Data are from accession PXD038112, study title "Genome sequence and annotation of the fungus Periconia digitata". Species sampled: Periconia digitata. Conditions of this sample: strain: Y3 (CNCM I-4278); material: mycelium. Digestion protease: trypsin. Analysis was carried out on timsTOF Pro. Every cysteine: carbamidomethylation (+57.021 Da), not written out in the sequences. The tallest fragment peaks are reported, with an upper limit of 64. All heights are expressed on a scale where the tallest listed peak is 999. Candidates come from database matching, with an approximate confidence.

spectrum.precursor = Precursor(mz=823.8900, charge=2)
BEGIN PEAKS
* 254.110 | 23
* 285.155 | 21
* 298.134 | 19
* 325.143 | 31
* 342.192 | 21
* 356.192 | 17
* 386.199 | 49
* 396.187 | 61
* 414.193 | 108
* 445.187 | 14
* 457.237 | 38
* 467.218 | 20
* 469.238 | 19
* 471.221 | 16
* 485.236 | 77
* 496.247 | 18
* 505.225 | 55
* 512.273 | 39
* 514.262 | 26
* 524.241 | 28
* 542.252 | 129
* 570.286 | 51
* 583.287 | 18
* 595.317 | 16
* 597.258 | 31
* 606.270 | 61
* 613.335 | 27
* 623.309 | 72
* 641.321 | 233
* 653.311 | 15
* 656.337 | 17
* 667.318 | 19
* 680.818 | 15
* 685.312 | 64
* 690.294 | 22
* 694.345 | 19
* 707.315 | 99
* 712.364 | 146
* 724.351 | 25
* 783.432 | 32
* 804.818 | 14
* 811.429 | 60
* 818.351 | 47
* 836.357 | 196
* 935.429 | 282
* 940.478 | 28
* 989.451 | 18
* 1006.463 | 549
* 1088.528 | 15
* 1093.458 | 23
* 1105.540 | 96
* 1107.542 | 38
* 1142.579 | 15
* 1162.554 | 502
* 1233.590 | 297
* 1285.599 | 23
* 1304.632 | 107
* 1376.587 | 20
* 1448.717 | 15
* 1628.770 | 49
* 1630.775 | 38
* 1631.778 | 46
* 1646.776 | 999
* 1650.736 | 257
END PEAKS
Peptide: EAAAAAGVAVETTDENK (prob. 99%)
Mods: none | Precursor error: -8.5 ppm | Explained intensity: 82% | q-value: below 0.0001 | Residues whose order the peaks leave open: E1-A4, D14-K17
Identified fragments:
b3-H2O 254.110
int AAAA 285.155
a5 386.199
b5-H2O 396.187
b5 414.193
a6 457.237
b6-H2O 467.218
b6 485.236
y4 505.225
a7 514.262
b7-H2O 524.241
b7 542.252
y5 606.270
b8-H2O 623.309
b8 641.321
y6-NH3 690.294
b9-H2O 694.345
y6 707.315
b9 712.364
a10 783.432
b10 811.429
y7-H2O 818.351
y7 836.357
y8 935.429
b11 940.478
y9-NH3 989.451
y9 1006.463
y10-NH3 1088.528
y10 1105.540
b13 1142.579
y11 1162.554
y12 1233.590
y13 1304.632
p 1646.776